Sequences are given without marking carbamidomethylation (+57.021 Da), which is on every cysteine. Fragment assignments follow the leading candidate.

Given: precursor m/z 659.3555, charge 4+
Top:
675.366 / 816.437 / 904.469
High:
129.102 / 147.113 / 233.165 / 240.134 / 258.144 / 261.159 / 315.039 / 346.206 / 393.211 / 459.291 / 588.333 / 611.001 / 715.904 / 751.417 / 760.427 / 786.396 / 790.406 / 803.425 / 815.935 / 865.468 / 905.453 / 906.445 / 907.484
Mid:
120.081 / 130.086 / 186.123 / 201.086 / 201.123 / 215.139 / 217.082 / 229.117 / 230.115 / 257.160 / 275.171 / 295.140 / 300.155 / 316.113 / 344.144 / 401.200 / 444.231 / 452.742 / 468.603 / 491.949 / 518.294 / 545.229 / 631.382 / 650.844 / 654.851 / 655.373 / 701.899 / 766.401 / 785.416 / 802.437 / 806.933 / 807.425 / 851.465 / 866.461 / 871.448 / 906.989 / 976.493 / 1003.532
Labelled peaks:
y6	675.366
b14^2 isotope	816.437
y8	904.469
b14^2	815.935
y7	803.425
y7-17	786.396
a2	233.165
y3	346.206
y4	459.291
b16^3	611.001
b6	760.427
b15^2	865.468
y2-17	258.144
y1-18	129.102
b12^2	715.904
y1	147.113
y7-18^2	393.211
b13^2	751.417
y5	588.333
b2	261.159
b16-17^2	907.484
internal VT	201.123
y8^2	452.742
b14-17^2	807.425
b8	976.493
internal EV	229.117
y2	275.171
imm F	120.081
y8-17^2	444.231
b5	631.382
y7-18	785.416
internal AE	201.086
y9	1003.532
y2-18	257.160
b4	518.294
internal TQ	230.115
b16-18^2	906.989
internal AEVT	401.200
y1-17	130.086
b14-18^2	806.933
internal VAE	300.155
parent-17^4	654.851
internal ES	217.082
Leading candidate: LFEKLESEKLNVAEVTQSEIAQK picked at isotope +1
Confidence: 0.90
Molecular formula: C116H193N29O40
Calculated monoisotopic mass: 2632.3960 Da
Organism: Homo sapiens
Measured neutral mass: 2633.393 Da (M+1 peak)
Residues whose order the peaks leave open: L1-F2, E3-K4, S7-E8, K9-V12

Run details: Source species: Homo sapiens. Protein cleavage by trypsin. Fragmentation was carried out by HCD.